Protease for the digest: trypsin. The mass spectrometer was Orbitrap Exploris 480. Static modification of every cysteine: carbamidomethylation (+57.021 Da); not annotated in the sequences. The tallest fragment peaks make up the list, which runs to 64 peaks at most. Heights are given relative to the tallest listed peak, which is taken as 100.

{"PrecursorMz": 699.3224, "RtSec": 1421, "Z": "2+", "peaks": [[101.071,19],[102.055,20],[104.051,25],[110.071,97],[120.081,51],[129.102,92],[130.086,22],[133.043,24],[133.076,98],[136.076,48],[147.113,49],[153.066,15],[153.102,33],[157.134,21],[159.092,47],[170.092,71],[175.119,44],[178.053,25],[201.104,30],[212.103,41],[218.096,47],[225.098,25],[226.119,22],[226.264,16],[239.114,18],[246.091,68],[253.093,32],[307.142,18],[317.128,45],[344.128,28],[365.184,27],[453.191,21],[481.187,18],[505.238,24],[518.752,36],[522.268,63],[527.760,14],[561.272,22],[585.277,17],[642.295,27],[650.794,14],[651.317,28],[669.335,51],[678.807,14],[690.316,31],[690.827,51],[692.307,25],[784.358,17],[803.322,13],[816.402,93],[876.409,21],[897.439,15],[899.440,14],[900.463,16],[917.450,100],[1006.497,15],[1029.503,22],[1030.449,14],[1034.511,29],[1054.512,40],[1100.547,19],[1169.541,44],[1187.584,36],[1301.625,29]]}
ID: PMDHTFFPSYR
Certainty: 99%
Modifications: none
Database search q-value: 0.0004
Annotation:
Imm-M: 104.051
Imm-H: 110.071
Imm-F: 120.081
Imm-Y: 136.076
y1: 175.119
a2: 201.104
internal DH-CO: 225.098
internal HT: 239.114
internal DH: 253.093
b3: 344.128
a4: 453.191
b4: 481.187
y4-NH3: 505.238
y8-H2O++: 518.752
y4: 522.268
y8++: 527.760
y9++: 585.277
y10++: 650.794
y5: 669.335
p-H2O++: 690.316
y6: 816.402
y7-H2O: 899.440
y7: 917.450
y8: 1054.512
y9: 1169.541